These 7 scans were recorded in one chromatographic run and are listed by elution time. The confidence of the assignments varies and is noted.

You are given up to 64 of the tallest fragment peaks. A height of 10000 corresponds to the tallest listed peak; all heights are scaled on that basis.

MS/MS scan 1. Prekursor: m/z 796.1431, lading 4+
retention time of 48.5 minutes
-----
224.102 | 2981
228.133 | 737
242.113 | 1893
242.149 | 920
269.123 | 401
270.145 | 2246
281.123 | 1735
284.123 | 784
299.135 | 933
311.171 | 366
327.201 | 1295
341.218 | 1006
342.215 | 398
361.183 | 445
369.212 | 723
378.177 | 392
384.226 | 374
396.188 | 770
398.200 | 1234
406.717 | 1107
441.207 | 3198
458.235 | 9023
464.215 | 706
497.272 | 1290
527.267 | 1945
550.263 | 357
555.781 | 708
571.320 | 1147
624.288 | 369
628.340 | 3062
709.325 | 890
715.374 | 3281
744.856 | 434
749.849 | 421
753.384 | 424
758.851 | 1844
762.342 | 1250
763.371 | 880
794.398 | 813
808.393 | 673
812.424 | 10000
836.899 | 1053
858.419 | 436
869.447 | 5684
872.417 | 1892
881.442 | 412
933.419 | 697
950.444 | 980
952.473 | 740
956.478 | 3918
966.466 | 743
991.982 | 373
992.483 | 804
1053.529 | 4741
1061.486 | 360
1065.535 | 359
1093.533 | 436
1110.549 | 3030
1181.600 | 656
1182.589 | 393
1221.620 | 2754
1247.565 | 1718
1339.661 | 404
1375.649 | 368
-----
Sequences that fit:
  GPSGPPGPDGNKGEP(ox)GVVGAVGTAGPSGPSGLPGER (more likely than not, 70%)
Annotated peaks:
-----
224.102 | 2981 "b3-H2O"
228.133 | 737 "int VGA"
242.113 | 1893 "b3"
242.149 | 920 "none"
269.123 | 401 "none"
270.145 | 2246 "int P(ox)GV"
281.123 | 1735 "b4-H2O"
284.123 | 784 "int PGE"
299.135 | 933 "b4"
311.171 | 366 "none"
327.201 | 1295 "int VVGA"
341.218 | 1006 "none"
342.215 | 398 "none"
361.183 | 445 "y3"
369.212 | 723 "int P(ox)GVV"
378.177 | 392 "b5-H2O"
384.226 | 374 "none"
396.188 | 770 "b5"
398.200 | 1234 "y8-NH3^2"
406.717 | 1107 "y8^2"
441.207 | 3198 "y4-NH3"
458.235 | 9023 "y4"
464.215 | 706 "int PPGPD"
497.272 | 1290 "int P(ox)GVVGA"
527.267 | 1945 "y11^2"
550.263 | 357 "b7"
555.781 | 708 "y12^2"
571.320 | 1147 "y5"
624.288 | 369 "b14^2"
628.340 | 3062 "y6"
709.325 | 890 "b16^2"
715.374 | 3281 "y7"
744.856 | 434 "none"
749.849 | 421 "b17-H2O^2"
753.384 | 424 "none"
758.851 | 1844 "b17^2"
762.342 | 1250 "b9"
763.371 | 880 "none"
794.398 | 813 "none"
808.393 | 673 "b18^2"
812.424 | 10000 "y8"
836.899 | 1053 "b19^2"
858.419 | 436 "none"
869.447 | 5684 "y9"
872.417 | 1892 "b20^2"
881.442 | 412 "none"
933.419 | 697 "none"
950.444 | 980 "none"
952.473 | 740 "none"
956.478 | 3918 "y10"
966.466 | 743 "none"
991.982 | 373 "b23-H2O^2"
992.483 | 804 "b23-NH3^2"
1053.529 | 4741 "y11"
1061.486 | 360 "none"
1065.535 | 359 "none"
1093.533 | 436 "y12-NH3"
1110.549 | 3030 "y12"
1181.600 | 656 "y13"
1182.589 | 393 "none"
1221.620 | 2754 "none"
1247.565 | 1718 "b14"
1339.661 | 404 "y15"
1375.649 | 368 "none"
-----

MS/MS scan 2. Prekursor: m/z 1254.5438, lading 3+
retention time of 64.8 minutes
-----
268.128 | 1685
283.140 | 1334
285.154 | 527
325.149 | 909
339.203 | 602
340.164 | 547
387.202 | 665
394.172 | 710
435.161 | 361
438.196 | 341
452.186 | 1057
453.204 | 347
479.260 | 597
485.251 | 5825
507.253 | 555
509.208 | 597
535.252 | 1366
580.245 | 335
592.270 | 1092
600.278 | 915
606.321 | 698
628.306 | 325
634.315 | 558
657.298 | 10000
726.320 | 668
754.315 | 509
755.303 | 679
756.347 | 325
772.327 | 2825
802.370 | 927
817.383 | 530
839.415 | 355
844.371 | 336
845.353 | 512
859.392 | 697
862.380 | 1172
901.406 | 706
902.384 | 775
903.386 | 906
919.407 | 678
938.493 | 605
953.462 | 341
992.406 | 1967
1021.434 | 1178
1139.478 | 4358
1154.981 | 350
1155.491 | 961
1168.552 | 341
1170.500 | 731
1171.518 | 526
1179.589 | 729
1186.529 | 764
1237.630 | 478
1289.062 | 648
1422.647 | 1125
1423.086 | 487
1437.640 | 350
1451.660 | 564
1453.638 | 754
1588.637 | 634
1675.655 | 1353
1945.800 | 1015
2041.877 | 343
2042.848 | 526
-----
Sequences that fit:
  GP(ox)QGHQGP(ox)AGPP(ox)GP(ox)PGPP(ox)GP(ox)PGVSGGGYDFGYDGDFYR (less likely, 10%)
  GP(ox)QGHQGP(ox)AGP(ox)PGPP(ox)GPP(ox)GP(ox)PGVSGGGYDFGYDGDFYR (less likely, 10%)
  GP(ox)QGHQGP(ox)AGP(ox)PGP(ox)PGPP(ox)GPP(ox)GVSGGGYDFGYDGDFYR (less likely, 10%)
Annotated peaks, assuming the first:
-----
268.128 | 1685 "int GPP(ox)"
283.140 | 1334 "none"
285.154 | 527 "none"
325.149 | 909 "int GPP(ox)G"
339.203 | 602 "none"
340.164 | 547 "none"
387.202 | 665 "none"
394.172 | 710 "none"
435.161 | 361 "none"
438.196 | 341 "int P(ox)GP(ox)PG"
452.186 | 1057 "none"
453.204 | 347 "none"
479.260 | 597 "none"
485.251 | 5825 "y3"
507.253 | 555 "none"
509.208 | 597 "none"
535.252 | 1366 "int PP(ox)GP(ox)PG"
580.245 | 335 "none"
592.270 | 1092 "none"
600.278 | 915 "y4"
606.321 | 698 "none"
628.306 | 325 "none"
634.315 | 558 "none"
657.298 | 10000 "y5"
726.320 | 668 "none"
754.315 | 509 "y6-H2O"
755.303 | 679 "y6-NH3"
756.347 | 325 "none"
772.327 | 2825 "y6"
802.370 | 927 "none"
817.383 | 530 "none"
839.415 | 355 "none"
844.371 | 336 "b9-H2O"
845.353 | 512 "b9-NH3"
859.392 | 697 "none"
862.380 | 1172 "b9"
901.406 | 706 "none"
902.384 | 775 "b10-NH3"
903.386 | 906 "none"
919.407 | 678 "b10"
938.493 | 605 "none"
953.462 | 341 "none"
992.406 | 1967 "y8"
1021.434 | 1178 "y19^2"
1139.478 | 4358 "y9"
1154.981 | 350 "y22^2"
1155.491 | 961 "none"
1168.552 | 341 "none"
1170.500 | 731 "none"
1171.518 | 526 "none"
1179.589 | 729 "none"
1186.529 | 764 "b13"
1237.630 | 478 "none"
1289.062 | 648 "none"
1422.647 | 1125 "none"
1423.086 | 487 "none"
1437.640 | 350 "none"
1451.660 | 564 "none"
1453.638 | 754 "b16"
1588.637 | 634 "y14"
1675.655 | 1353 "y15"
1945.800 | 1015 "none"
2041.877 | 343 "y19"
2042.848 | 526 "none"
-----

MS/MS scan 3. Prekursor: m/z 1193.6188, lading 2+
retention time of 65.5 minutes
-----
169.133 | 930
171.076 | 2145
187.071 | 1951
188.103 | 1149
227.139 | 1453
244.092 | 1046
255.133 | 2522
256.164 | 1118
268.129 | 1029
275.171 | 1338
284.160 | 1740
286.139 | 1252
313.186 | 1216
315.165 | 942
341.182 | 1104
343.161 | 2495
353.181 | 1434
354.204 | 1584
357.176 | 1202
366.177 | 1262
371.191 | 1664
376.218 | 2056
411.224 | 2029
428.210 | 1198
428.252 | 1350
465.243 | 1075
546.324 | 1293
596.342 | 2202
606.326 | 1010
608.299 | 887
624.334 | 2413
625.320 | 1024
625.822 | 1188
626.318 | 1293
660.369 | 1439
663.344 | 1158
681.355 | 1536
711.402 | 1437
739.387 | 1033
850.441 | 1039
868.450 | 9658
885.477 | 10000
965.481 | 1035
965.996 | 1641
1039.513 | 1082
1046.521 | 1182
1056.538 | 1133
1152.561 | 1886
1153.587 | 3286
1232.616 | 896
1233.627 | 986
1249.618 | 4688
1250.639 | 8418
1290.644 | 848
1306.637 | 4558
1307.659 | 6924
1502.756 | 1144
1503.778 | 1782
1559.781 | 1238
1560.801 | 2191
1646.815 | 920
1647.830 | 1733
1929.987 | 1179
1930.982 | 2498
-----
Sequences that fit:
  GEVGLP(ox)GLSGPVGPPGNPGANGLTGAK (more likely than not, 75%)
Annotated peaks:
-----
169.133 | 930 "none"
171.076 | 2145 "int P(ox)G"
187.071 | 1951 "b2"
188.103 | 1149 "none"
227.139 | 1453 "int LP(ox)"
244.092 | 1046 "none"
255.133 | 2522 "none"
256.164 | 1118 "none"
268.129 | 1029 "b3-H2O"
275.171 | 1338 "y3"
284.160 | 1740 "int GLP(ox)"
286.139 | 1252 "b3"
313.186 | 1216 "none"
315.165 | 942 "a4"
341.182 | 1104 "int GLP(ox)G"
343.161 | 2495 "b4"
353.181 | 1434 "none"
354.204 | 1584 "none"
357.176 | 1202 "none"
366.177 | 1262 "int PPGN"
371.191 | 1664 "int P(ox)GLS"
376.218 | 2056 "y4"
411.224 | 2029 "none"
428.210 | 1198 "int P(ox)GLSG"
428.252 | 1350 "none"
465.243 | 1075 "none"
546.324 | 1293 "y6"
596.342 | 2202 "none"
606.326 | 1010 "none"
608.299 | 887 "b7-H2O"
624.334 | 2413 "none"
625.320 | 1024 "none"
625.822 | 1188 "y14^2"
626.318 | 1293 "b7"
660.369 | 1439 "y7"
663.344 | 1158 "none"
681.355 | 1536 "none"
711.402 | 1437 "a8"
739.387 | 1033 "b8"
850.441 | 1039 "none"
868.450 | 9658 "y10-NH3"
885.477 | 10000 "y10"
965.481 | 1035 "none"
965.996 | 1641 "y22^2"
1039.513 | 1082 "y12-NH3"
1046.521 | 1182 "none"
1056.538 | 1133 "y12"
1152.561 | 1886 "none"
1153.587 | 3286 "y13"
1232.616 | 896 "y14-H2O"
1233.627 | 986 "b14"
1249.618 | 4688 "none"
1250.639 | 8418 "y14"
1290.644 | 848 "y15-NH3"
1306.637 | 4558 "none"
1307.659 | 6924 "y15"
1502.756 | 1144 "none"
1503.778 | 1782 "y17"
1559.781 | 1238 "none"
1560.801 | 2191 "y18"
1646.815 | 920 "none"
1647.830 | 1733 "y19"
1929.987 | 1179 "none"
1930.982 | 2498 "y22"
-----

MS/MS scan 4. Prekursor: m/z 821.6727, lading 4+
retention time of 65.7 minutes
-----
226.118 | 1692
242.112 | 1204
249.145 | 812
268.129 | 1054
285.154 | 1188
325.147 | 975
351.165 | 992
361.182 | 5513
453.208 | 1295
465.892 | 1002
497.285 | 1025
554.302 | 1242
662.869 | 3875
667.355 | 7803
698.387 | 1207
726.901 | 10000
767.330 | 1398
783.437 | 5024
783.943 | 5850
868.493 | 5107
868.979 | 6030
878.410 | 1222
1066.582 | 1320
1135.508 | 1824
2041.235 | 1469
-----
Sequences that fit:
  GPSGEAGTAGPP(ox)GTP(ox)GPQGLLGAP(ox)GILGLPGSRGER (less likely, 20%)
  GPSGEAGTAGPP(ox)GTP(ox)GPQGLLGAPGILGLP(ox)GSRGER (less likely, 15%)
Annotated peaks, assuming the first:
-----
226.118 | 1692 "int PQ"
242.112 | 1204 "b3"
249.145 | 812 "none"
268.129 | 1054 "int GPP(ox)"
285.154 | 1188 "none"
325.147 | 975 "none"
351.165 | 992 "none"
361.182 | 5513 "y3"
453.208 | 1295 "int P(ox)GPQG"
465.892 | 1002 "none"
497.285 | 1025 "none"
554.302 | 1242 "none"
662.869 | 3875 "y13^2"
667.355 | 7803 "none"
698.387 | 1207 "y14^2"
726.901 | 10000 "y15^2"
767.330 | 1398 "b10-H2O"
783.437 | 5024 "y16^2"
783.943 | 5850 "y16^2 M+1"
868.493 | 5107 "y18^2"
868.979 | 6030 "none"
878.410 | 1222 "none"
1066.582 | 1320 "none"
1135.508 | 1824 "b14-H2O"
2041.235 | 1469 "none"
-----

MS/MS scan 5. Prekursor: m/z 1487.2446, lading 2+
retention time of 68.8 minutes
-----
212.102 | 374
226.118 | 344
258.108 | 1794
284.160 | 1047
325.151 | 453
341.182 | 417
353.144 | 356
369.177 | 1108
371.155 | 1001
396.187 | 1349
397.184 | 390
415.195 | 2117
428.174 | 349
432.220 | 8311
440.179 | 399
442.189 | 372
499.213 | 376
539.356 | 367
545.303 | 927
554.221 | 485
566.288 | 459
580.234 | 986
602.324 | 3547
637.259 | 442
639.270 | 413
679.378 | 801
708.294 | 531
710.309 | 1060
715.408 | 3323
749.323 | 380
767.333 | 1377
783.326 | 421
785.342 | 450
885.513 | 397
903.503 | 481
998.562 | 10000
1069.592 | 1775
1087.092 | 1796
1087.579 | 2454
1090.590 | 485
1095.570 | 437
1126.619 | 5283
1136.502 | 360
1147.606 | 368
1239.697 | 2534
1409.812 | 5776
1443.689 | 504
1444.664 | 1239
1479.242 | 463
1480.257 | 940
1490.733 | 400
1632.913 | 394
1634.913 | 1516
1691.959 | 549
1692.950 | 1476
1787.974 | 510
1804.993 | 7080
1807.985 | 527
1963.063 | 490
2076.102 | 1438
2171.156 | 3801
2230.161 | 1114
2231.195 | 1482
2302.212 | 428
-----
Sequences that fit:
  GPSGEAGTAGP(ox)P(ox)GTP(ox)GPQGLLGAP(ox)GILGLP(ox)GSR (more likely than not, 75%)
Annotated peaks:
-----
212.102 | 374 "none"
226.118 | 344 "int PQ"
258.108 | 1794 "int GEA"
284.160 | 1047 "int P(ox)GI"
325.151 | 453 "none"
341.182 | 417 "int GLP(ox)G"
353.144 | 356 "none"
369.177 | 1108 "int TP(ox)GP"
371.155 | 1001 "int PSGE"
396.187 | 1349 "int P(ox)GPQ"
397.184 | 390 "none"
415.195 | 2117 "y4-NH3"
428.174 | 349 "b5"
432.220 | 8311 "y4"
440.179 | 399 "none"
442.189 | 372 "int PSGEA"
499.213 | 376 "b6"
539.356 | 367 "none"
545.303 | 927 "y5"
554.221 | 485 "none"
566.288 | 459 "int P(ox)GPQGL"
580.234 | 986 "none"
602.324 | 3547 "y6"
637.259 | 442 "none"
639.270 | 413 "b8-H2O"
679.378 | 801 "none"
708.294 | 531 "none"
710.309 | 1060 "b9-H2O"
715.408 | 3323 "y7"
749.323 | 380 "none"
767.333 | 1377 "b10-H2O"
783.326 | 421 "none"
785.342 | 450 "b10"
885.513 | 397 "y9"
903.503 | 481 "none"
998.562 | 10000 "y10"
1069.592 | 1775 "y11"
1087.092 | 1796 "none"
1087.579 | 2454 "none"
1090.590 | 485 "none"
1095.570 | 437 "none"
1126.619 | 5283 "y12"
1136.502 | 360 "none"
1147.606 | 368 "none"
1239.697 | 2534 "y13"
1409.812 | 5776 "y15"
1443.689 | 504 "none"
1444.664 | 1239 "none"
1479.242 | 463 "none"
1480.257 | 940 "none"
1490.733 | 400 "none"
1632.913 | 394 "none"
1634.913 | 1516 "y17"
1691.959 | 549 "none"
1692.950 | 1476 "none"
1787.974 | 510 "y19-NH3"
1804.993 | 7080 "y19"
1807.985 | 527 "none"
1963.063 | 490 "y21"
2076.102 | 1438 "y22"
2171.156 | 3801 "y23-H2O"
2230.161 | 1114 "none"
2231.195 | 1482 "none"
2302.212 | 428 "none"
-----

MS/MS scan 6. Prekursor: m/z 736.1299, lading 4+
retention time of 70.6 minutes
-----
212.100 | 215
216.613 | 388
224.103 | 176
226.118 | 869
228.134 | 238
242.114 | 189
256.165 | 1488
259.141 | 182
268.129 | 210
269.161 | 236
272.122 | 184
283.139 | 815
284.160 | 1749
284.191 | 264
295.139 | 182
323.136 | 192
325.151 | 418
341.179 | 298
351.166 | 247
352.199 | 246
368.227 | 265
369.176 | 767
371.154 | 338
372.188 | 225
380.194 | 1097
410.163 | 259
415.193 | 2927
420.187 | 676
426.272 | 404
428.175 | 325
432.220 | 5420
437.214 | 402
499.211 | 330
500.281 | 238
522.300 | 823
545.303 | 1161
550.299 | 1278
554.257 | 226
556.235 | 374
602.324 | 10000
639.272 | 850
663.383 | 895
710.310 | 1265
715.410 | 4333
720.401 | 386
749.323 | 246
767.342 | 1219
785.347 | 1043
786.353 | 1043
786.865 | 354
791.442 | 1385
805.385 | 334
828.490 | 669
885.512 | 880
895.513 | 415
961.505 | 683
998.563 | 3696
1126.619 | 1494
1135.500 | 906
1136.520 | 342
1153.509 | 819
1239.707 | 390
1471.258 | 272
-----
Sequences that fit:
  GPSGEAGTAGPP(ox)GTPGPQGLLGAP(ox)GILGLP(ox)GSR (less likely, 35%)
Annotated peaks:
-----
212.100 | 215 "none"
216.613 | 388 "y4^2"
224.103 | 176 "b3-H2O"
226.118 | 869 "int PQ"
228.134 | 238 "none"
242.114 | 189 "b3"
256.165 | 1488 "none"
259.141 | 182 "none"
268.129 | 210 "int GPP(ox)"
269.161 | 236 "none"
272.122 | 184 "int P(ox)GT"
283.139 | 815 "int GPQ"
284.160 | 1749 "int P(ox)GI"
284.191 | 264 "none"
295.139 | 182 "none"
323.136 | 192 "none"
325.151 | 418 "int GPP(ox)G"
341.179 | 298 "int GLP(ox)G"
351.166 | 247 "none"
352.199 | 246 "none"
368.227 | 265 "none"
369.176 | 767 "int PP(ox)GT"
371.154 | 338 "int PSGE"
372.188 | 225 "none"
380.194 | 1097 "int PGPQ"
410.163 | 259 "b5-H2O"
415.193 | 2927 "y4-NH3"
420.187 | 676 "none"
426.272 | 404 "none"
428.175 | 325 "b5"
432.220 | 5420 "y4"
437.214 | 402 "int PGPQG"
499.211 | 330 "b6"
500.281 | 238 "none"
522.300 | 823 "none"
545.303 | 1161 "y5"
550.299 | 1278 "int PGPQGL"
554.257 | 226 "none"
556.235 | 374 "b7"
602.324 | 10000 "y6"
639.272 | 850 "b8-H2O"
663.383 | 895 "none"
710.310 | 1265 "b9-H2O"
715.410 | 4333 "y7"
720.401 | 386 "none"
749.323 | 246 "none"
767.342 | 1219 "none"
785.347 | 1043 "b10"
786.353 | 1043 "b10 M+1"
786.865 | 354 "none"
791.442 | 1385 "none"
805.385 | 334 "none"
828.490 | 669 "y8"
885.512 | 880 "y9"
895.513 | 415 "none"
961.505 | 683 "none"
998.563 | 3696 "y10"
1126.619 | 1494 "y12"
1135.500 | 906 "b14-H2O"
1136.520 | 342 "none"
1153.509 | 819 "b14"
1239.707 | 390 "y13"
1471.258 | 272 "p^2"
-----

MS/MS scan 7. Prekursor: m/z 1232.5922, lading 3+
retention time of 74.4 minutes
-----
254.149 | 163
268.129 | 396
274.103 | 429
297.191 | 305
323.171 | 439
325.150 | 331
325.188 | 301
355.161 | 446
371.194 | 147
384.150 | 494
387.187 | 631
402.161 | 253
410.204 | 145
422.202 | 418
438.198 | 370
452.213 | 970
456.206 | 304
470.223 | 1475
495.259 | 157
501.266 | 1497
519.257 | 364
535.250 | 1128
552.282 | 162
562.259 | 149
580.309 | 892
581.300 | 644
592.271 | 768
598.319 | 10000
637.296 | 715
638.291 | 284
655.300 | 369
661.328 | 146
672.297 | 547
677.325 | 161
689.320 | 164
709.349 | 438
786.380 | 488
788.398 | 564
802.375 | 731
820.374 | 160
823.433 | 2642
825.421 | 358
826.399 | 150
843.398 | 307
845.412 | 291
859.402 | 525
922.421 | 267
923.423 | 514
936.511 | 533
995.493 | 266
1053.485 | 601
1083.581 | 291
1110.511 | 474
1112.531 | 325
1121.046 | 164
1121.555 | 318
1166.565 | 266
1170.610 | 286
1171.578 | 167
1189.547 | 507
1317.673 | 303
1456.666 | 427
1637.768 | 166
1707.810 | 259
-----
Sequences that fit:
  TGDAGPVGPP(ox)GP(ox)PGP(ox)PGPPGPPSAGFDFSFLPQPPQEK (less likely, 10%)
  TGDAGPVGP(ox)PGPP(ox)GP(ox)PGPPGPPSAGFDFSFLPQPPQEK (less likely, 10%)
  TGDAGPVGP(ox)PGP(ox)PGPP(ox)GPPGPPSAGFDFSFLPQPPQEK (less likely, 10%)
Annotated peaks, assuming the first:
-----
254.149 | 163 "int GPV"
268.129 | 396 "int GPP(ox)"
274.103 | 429 "b3"
297.191 | 305 "none"
323.171 | 439 "int PQP"
325.150 | 331 "int GPP(ox)G"
325.188 | 301 "int AGPV"
355.161 | 446 "int PQE"
371.194 | 147 "none"
384.150 | 494 "b5-H2O"
387.187 | 631 "y3-NH3"
402.161 | 253 "b5"
410.204 | 145 "int PPSAG"
422.202 | 418 "int PGP(ox)PG"
438.198 | 370 "int P(ox)GP(ox)PG"
452.213 | 970 "int PPQE"
456.206 | 304 "none"
470.223 | 1475 "none"
495.259 | 157 "int FSFL"
501.266 | 1497 "y4"
519.257 | 364 "int PGP(ox)PGP"
535.250 | 1128 "int PP(ox)GP(ox)PG"
552.282 | 162 "none"
562.259 | 149 "none"
580.309 | 892 "y5-H2O"
581.300 | 644 "y5-NH3"
592.271 | 768 "none"
598.319 | 10000 "y5"
637.296 | 715 "b8-H2O"
638.291 | 284 "none"
655.300 | 369 "b8"
661.328 | 146 "none"
672.297 | 547 "none"
677.325 | 161 "int PQPPQE"
689.320 | 164 "none"
709.349 | 438 "y6-NH3"
786.380 | 488 "none"
788.398 | 564 "none"
802.375 | 731 "none"
820.374 | 160 "none"
823.433 | 2642 "y7"
825.421 | 358 "none"
826.399 | 150 "none"
843.398 | 307 "none"
845.412 | 291 "y15-H2O^2"
859.402 | 525 "none"
922.421 | 267 "b11"
923.423 | 514 "none"
936.511 | 533 "y8"
995.493 | 266 "none"
1053.485 | 601 "none"
1083.581 | 291 "y9"
1110.511 | 474 "none"
1112.531 | 325 "none"
1121.046 | 164 "none"
1121.555 | 318 "none"
1166.565 | 266 "none"
1170.610 | 286 "y10"
1171.578 | 167 "none"
1189.547 | 507 "b14"
1317.673 | 303 "y11"
1456.666 | 427 "b17"
1637.768 | 166 "none"
1707.810 | 259 "b20"
-----

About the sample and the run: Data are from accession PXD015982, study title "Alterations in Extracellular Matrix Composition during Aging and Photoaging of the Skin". Species: Homo sapiens. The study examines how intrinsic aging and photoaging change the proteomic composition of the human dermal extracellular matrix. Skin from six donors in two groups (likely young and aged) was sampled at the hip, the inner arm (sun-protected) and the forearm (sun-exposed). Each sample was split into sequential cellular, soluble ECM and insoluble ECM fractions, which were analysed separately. Cleavage enzyme: trypsin. The measurements were made on LTQ Orbitrap Velos.